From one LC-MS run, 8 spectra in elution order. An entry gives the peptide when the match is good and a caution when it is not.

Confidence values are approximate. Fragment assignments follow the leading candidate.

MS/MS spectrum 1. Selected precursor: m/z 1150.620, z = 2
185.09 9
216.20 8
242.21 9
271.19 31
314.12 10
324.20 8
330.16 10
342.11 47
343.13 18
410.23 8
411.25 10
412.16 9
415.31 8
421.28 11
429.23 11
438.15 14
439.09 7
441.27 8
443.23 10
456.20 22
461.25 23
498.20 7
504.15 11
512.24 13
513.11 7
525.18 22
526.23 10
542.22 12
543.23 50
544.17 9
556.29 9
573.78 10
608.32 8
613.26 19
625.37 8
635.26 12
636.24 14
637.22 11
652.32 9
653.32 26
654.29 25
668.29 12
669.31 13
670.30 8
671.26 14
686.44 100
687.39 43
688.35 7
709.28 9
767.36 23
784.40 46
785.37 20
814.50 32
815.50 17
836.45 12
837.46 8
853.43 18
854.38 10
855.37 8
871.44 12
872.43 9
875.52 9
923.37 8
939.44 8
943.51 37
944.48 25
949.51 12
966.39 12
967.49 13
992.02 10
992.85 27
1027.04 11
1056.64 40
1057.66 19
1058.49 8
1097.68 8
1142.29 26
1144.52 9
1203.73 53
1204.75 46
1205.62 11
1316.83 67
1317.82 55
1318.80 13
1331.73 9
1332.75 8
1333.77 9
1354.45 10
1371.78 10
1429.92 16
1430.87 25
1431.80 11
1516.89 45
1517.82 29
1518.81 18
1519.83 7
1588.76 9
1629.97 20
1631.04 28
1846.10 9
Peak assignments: 461.25 -> y5, 686.44 -> y7 +PQ, 814.50 -> y8 +K, 943.51 -> y9 +E, 1056.64 -> y10 +I, 1203.73 -> y11 +F, 1316.83 -> y12 +L, 1429.92 -> y13 +I, 1516.89 -> y14 +S, 1629.97 -> y15 +L, 923.37 -> y17++ +SQ, 271.19 -> b2 +(fo)-QN, 342.11 -> b3 +A, 456.20 -> b4 +N, 543.23 -> b5 +S, 671.26 -> b6 +Q, 784.40 -> b7 +L, 871.44 -> b8 +S, 1097.68 -> b10 +IL, 324.20 -> b3-H2O, 438.15 -> b4-H2O, 525.18 -> b5-H2O, 653.32 -> b6-H2O, 767.36 -> b7-NH3, 853.43 -> b8-H2O, 966.39 -> b9-H2O, 967.49 -> b9-NH3, 314.12 -> a3, 544.17 -> b5 iso1, 687.39 -> y7 iso1, 785.37 -> b7 iso1, 815.50 -> y8 iso1, 944.48 -> y9 iso1, 1057.66 -> y10 iso1, 1204.75 -> y11 iso1, 1317.82 -> y12 iso1, 1517.82 -> y14 iso1
Top candidate: (fo)-QNANSQLSILFIEKPQGGTVK - probable
PTMs: formylation on the N-terminus; Explained intensity: 60%; Species: Homo sapiens; Observed mass: 2299.225 Da

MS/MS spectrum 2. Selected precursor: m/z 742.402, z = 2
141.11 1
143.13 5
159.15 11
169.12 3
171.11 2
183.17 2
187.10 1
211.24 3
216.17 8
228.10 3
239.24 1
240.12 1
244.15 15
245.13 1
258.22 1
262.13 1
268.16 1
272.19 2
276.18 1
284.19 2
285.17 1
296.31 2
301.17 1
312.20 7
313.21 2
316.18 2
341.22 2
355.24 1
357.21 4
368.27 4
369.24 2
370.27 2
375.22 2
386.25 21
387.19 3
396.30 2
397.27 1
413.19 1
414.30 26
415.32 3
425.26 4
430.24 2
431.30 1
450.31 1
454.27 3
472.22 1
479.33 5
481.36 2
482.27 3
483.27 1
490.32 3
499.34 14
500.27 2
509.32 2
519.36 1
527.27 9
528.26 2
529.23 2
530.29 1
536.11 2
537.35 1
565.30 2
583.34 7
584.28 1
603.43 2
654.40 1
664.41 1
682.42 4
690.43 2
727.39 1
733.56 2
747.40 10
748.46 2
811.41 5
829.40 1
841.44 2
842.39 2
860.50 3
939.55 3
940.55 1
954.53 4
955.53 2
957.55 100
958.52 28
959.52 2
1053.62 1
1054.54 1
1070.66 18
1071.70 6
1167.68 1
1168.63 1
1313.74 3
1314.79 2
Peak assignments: 414.30 -> y4, 957.55 -> y9, 479.33 -> y9++, 228.10 -> b2 +VQ, 527.27 -> b5 +GLE, 811.41 -> b8 +GNL, 939.55 -> b9 +Q, 1070.66 -> b10 +M, 211.24 -> b2-NH3, 499.34 -> a5, 415.32 -> y4 iso1, 958.52 -> y9 iso1, 1071.70 -> b10 iso1
Top candidate: VQGLEGNLQMPGIK - confident
PTMs: none; Explained intensity: 50%; Species: Homo sapiens; Observed mass: 1482.789 Da

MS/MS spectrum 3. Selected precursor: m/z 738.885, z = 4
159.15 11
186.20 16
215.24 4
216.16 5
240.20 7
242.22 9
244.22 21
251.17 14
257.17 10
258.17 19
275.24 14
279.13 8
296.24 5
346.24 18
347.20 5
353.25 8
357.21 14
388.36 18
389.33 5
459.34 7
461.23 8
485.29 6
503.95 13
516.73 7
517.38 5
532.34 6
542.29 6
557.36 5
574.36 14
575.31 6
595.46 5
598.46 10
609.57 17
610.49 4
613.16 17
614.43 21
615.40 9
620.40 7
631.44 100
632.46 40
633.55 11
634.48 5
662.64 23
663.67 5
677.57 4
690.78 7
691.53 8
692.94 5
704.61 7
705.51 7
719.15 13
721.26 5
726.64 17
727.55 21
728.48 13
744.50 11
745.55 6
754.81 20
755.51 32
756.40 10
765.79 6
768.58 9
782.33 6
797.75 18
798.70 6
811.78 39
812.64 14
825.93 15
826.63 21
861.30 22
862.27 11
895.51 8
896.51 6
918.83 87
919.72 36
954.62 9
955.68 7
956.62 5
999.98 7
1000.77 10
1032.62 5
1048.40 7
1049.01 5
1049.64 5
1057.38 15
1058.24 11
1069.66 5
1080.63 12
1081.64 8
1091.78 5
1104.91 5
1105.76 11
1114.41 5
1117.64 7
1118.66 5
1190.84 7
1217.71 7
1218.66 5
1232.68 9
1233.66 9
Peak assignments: no assignments
Top candidate: no peptide assigned
Observed mass: 2951.511 Da

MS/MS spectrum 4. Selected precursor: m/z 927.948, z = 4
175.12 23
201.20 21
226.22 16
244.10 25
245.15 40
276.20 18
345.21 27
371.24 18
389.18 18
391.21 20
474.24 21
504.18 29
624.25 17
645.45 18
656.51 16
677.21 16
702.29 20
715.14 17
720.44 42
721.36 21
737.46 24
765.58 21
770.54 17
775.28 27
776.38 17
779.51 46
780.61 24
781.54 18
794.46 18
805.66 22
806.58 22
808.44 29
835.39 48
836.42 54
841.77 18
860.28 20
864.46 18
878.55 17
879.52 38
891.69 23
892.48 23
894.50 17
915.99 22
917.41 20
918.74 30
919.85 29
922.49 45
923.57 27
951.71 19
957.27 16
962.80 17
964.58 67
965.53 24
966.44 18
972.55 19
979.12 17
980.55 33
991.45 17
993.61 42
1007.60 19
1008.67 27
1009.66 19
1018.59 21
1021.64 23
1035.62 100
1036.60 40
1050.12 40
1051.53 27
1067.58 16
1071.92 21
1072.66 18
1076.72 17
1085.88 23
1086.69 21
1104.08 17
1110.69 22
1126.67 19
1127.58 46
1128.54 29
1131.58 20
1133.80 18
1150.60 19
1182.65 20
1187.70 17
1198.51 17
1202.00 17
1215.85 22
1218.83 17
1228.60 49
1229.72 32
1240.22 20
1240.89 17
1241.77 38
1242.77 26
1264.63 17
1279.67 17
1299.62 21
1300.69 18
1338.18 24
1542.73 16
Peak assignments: 175.12 -> y1 +R, 345.21 -> y3 +GL, 474.24 -> y4 +E, 720.44 -> y6 +FV, 835.39 -> y7 +D, 964.58 -> y8 +E, 1127.58 -> y9 +Y, 1228.60 -> y10 +T, 1299.62 -> y11 +A, 1542.73 -> y13 +DQ, 993.61 -> y17++, 1050.12 -> y18++ +I, 1085.88 -> y19++ +A, 371.24 -> b3 +KIE, 922.49 -> b7, 1035.62 -> b8 +L, 805.66 -> b13++, 962.80 -> b16++ +ISN, 1240.89 -> b21++, 1018.59 -> b8-NH3, 894.50 -> a7, 1007.60 -> a8, 721.36 -> y6 iso1, 923.57 -> b7 iso1, 965.53 -> y8 iso1, 1036.60 -> b8 iso1, 1128.54 -> y9 iso1, 1229.72 -> y10 iso1, 1300.69 -> y11 iso1
Top candidate: KIEFEQFLPMM(ox)QAISNNKDQATYEDFVEGLR picked at isotope +1 - possible; alternatively KIEFEQ(deam)FLPMM(ox)QAISNNKDQATYEDFVEGLR - unlikely; alternatively KIEFEQFLPMM(ox)Q(deam)AISNNKDQATYEDFVEGLR - unlikely
Observed mass: 3707.763 Da (M+1 peak)

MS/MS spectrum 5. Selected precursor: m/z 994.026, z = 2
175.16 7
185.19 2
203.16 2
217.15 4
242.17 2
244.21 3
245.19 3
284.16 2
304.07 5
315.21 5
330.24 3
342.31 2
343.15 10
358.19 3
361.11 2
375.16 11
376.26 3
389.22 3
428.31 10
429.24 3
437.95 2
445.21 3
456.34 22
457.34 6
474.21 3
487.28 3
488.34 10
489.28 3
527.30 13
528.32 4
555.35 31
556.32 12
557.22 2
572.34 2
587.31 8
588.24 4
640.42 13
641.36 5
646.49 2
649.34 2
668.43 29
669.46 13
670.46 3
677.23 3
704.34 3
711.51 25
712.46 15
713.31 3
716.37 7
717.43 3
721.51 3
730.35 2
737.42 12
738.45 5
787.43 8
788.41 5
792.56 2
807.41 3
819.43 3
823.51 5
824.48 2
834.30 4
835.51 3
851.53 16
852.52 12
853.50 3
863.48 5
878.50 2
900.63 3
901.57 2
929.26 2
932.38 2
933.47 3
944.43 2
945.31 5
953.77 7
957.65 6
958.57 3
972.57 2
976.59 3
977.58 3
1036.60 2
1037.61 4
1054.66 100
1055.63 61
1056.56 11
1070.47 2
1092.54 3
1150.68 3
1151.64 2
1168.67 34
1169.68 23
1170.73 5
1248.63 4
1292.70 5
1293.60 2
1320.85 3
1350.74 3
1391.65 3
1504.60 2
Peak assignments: 175.16 -> y1 +R, 304.07 -> y2 +E, 375.16 -> y3 +A, 488.34 -> y4 +I, 587.31 -> y5 +V, 716.37 -> y6 +E, 787.43 -> y7 +A, 1054.66 -> y10 +PGL, 1168.67 -> y11 +N, 343.15 -> b2 +RW, 456.34 -> b3 +L, 555.35 -> b4 +V, 668.43 -> b5 +L, 819.43 -> b6 +C(triox), 933.47 -> b7 +N, 358.19 -> y3-NH3, 1036.60 -> y10-H2O, 1037.61 -> y10-NH3, 1150.68 -> y11-H2O, 1070.47 -> b9-NH3, 315.21 -> a2, 428.31 -> a3, 527.30 -> a4, 640.42 -> a5, 376.26 -> y3 iso1, 457.34 -> b3 iso1, 489.28 -> y4 iso1, 556.32 -> b4 iso1, 588.24 -> y5 iso1, 669.46 -> b5 iso1, 717.43 -> y6 iso1, 788.41 -> y7 iso1, 1055.63 -> y10 iso1, 1169.68 -> y11 iso1
Top candidate: RWLVLC(triox)NPGLAEVIAER - probable
PTMs: trioxidation on C6; Explained intensity: 63%; Species: Homo sapiens; Observed mass: 1986.037 Da

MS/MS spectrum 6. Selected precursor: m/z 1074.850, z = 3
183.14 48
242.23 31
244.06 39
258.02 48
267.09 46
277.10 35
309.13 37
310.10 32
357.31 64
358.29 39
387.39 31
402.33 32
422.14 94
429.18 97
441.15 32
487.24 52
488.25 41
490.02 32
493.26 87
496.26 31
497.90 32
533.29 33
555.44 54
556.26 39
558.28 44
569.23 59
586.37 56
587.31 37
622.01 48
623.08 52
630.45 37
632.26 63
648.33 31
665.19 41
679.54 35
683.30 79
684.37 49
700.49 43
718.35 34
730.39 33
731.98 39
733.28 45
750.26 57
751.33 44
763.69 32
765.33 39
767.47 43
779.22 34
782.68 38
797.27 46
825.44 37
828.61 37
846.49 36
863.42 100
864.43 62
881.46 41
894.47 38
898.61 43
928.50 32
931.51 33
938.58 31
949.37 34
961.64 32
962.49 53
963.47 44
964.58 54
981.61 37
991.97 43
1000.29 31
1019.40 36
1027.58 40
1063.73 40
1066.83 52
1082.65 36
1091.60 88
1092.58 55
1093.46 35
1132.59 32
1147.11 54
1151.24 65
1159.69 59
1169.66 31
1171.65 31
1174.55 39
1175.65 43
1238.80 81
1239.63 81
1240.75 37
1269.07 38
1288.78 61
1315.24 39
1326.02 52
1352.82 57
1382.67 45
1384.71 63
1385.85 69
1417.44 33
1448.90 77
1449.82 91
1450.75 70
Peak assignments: 422.14 -> y3 +M(ox)QK, 751.33 -> y6 +Q(deam)EA, 864.43 -> y7 +I, 1092.58 -> y9 +EV, 1239.63 -> y10 +F, 1352.82 -> y11 +L, 1449.82 -> y12 +P, 1066.83 -> y19++, 1171.65 -> y21++ +PL, 881.46 -> b8, 1091.60 -> b10 +PL, 267.09 -> a2, 493.26 -> y4 or b4, 1093.46 -> y9 iso1, 1240.75 -> y10 iso1, 1450.75 -> y12 iso1
Top candidate: MYPTDDSAPLPAGTLDQPLFEVIQ(deam)EAM(ox)QK - possible; alternatively MYPTDDSAPLPAGTLDQPLFEVIQEAM(ox)QK picked at isotope +1 - unlikely
Species: Homo sapiens; Observed mass: 3221.528 Da

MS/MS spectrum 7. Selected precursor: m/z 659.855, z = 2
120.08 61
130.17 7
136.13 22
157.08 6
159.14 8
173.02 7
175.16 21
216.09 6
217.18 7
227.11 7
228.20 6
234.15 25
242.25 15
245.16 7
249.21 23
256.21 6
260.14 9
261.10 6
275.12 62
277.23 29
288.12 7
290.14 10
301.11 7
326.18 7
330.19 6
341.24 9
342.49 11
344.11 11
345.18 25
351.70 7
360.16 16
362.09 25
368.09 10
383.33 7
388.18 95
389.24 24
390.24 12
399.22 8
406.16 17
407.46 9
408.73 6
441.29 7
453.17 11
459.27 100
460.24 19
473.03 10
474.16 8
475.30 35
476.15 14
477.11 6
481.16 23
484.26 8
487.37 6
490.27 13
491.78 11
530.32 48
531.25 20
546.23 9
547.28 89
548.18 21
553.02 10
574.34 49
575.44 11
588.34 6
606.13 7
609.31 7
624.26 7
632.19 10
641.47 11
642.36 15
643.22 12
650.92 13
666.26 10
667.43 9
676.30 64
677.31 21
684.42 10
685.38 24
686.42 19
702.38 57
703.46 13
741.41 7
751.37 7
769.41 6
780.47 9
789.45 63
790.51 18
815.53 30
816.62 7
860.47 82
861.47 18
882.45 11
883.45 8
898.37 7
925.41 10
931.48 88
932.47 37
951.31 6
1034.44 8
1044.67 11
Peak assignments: 175.16 -> y1 +R, 290.14 -> y2 +D, 490.27 -> y4 +SL, 547.28 -> y5 +G, 676.30 -> y6 +E, 789.45 -> y7 +L, 860.47 -> y8 +A, 931.48 -> y9 +A, 1044.67 -> y10 +L, 275.12 -> b2 +(fo)-VF, 388.18 -> b3 +L, 459.27 -> b4 +A, 530.32 -> b5 +A, 157.08 -> y1-H2O, 441.29 -> b4-H2O, 898.37 -> b9-H2O, 360.16 -> a3, 650.92 -> parent-H2O++, 120.08 -> imm F, 389.24 -> b3 iso1, 460.24 -> b4 iso1, 531.25 -> b5 iso1, 548.18 -> y5 iso1, 677.31 -> y6 iso1, 790.51 -> y7 iso1, 861.47 -> y8 iso1, 932.47 -> y9 iso1
Top candidate: (fo)-VFLAALEGSLDR - probable
PTMs: formylation on the N-terminus; Explained intensity: 53%; Species: Homo sapiens; Observed mass: 1317.695 Da

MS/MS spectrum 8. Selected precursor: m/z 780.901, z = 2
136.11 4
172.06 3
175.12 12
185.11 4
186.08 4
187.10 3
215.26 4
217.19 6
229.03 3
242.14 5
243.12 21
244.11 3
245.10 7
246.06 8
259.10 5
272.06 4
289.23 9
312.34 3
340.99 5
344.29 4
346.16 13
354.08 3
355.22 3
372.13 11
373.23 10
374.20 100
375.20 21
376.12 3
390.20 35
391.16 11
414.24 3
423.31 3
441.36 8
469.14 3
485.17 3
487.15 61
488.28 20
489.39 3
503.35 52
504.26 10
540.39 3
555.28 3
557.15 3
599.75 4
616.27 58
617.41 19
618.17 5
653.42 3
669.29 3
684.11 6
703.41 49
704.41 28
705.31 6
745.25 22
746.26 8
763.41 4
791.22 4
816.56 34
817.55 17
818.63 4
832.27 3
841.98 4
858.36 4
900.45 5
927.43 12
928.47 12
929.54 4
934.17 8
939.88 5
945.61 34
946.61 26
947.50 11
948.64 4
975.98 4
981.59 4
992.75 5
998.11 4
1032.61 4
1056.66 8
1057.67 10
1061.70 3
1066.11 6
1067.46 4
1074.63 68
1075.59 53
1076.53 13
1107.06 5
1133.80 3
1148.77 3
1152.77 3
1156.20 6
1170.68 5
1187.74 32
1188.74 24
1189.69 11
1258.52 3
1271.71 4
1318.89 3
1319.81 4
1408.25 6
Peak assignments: 175.12 -> y1 +R, 289.23 -> y2 +N, 390.20 -> y3 +T, 503.35 -> y4 +L, 703.41 -> y6 +SL, 816.56 -> y7 +L, 945.61 -> y8 +E, 1074.63 -> y9 +E, 1187.74 -> y10 +L, 243.12 -> b2 +(fo)-DV, 374.20 -> b3 +M, 487.15 -> b4 +L, 616.27 -> b5 +E, 745.25 -> b6 +E, 858.36 -> b7 +L, 272.06 -> y2-NH3, 372.13 -> y3-H2O, 1056.66 -> y9-H2O, 1170.68 -> y10-NH3, 469.14 -> b4-H2O, 927.43 -> b8-H2O, 215.26 -> a2, 346.16 -> a3, 375.20 -> b3 iso1, 391.16 -> y3 iso1, 488.28 -> b4 iso1, 504.26 -> y4 iso1, 617.41 -> b5 iso1, 704.41 -> y6 iso1, 746.26 -> b6 iso1, 817.55 -> y7 iso1, 1075.59 -> y9 iso1, 1188.74 -> y10 iso1
Top candidate: (fo)-DVMLEELSLLTNR - probable
PTMs: formylation on the N-terminus; Explained intensity: 72%; Species: Homo sapiens; Observed mass: 1559.787 Da

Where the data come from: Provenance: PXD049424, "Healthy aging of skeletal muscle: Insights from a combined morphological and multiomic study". Sample source (organism): Homo sapiens. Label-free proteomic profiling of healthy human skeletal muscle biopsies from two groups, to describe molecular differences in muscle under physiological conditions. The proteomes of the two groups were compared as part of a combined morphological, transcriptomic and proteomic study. Conditions of this sample: material: skeletal muscle biopsy; clinical group: healthy (no neuromuscular disorder); extract: whole tissue protein lysate, tryptic digest. The protease used was trypsin. For these measurements the instrument was Orbitrap Fusion Lumos and fragmentation was done by HCD. Low-resolution MS/MS; allow 0.5 m/z on fragment masses.